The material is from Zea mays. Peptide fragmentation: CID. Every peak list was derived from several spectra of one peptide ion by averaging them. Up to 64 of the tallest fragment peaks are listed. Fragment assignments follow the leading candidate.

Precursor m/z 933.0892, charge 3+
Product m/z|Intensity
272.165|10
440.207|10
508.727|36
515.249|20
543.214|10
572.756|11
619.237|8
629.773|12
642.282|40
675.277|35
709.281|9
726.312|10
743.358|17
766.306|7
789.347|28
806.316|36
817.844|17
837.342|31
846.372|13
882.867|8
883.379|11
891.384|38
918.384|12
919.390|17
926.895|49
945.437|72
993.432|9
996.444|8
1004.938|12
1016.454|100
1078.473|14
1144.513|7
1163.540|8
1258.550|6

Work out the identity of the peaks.
272.165 is y2; 515.249 is y5; 675.277 is y6; 806.316 is y7; 919.390 is y8; 508.727 is y9^2; 1144.513 is y10; 572.756 is y10^2; 1258.550 is y11; 629.773 is y11^2; 817.844 is y15^2; 891.384 is y16^2; 926.895 is y17^2; 1004.938 is y19^2; 1078.473 is y20^2; 543.214 is b5; 642.282 is b6; 789.347 is b7; 846.372 is b8; 945.437 is b9; 1163.540 is b11; 882.867 is y16-NH3^2; 918.384 is y17-NH3^2; 440.207 is internal-PNEV; 883.379 is y16-NH3^2 iso1

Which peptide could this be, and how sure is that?
#1 MAPNEVFGVAFN[+0.9840]GGFNQPIMC[+57.0215]GGEPR - probable

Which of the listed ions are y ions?
y2, y5, y6, y7, y8, y9, y10, y11, y15, y16, y17, y19 and y20.

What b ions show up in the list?
b5, b6, b7, b8, b9 and b11.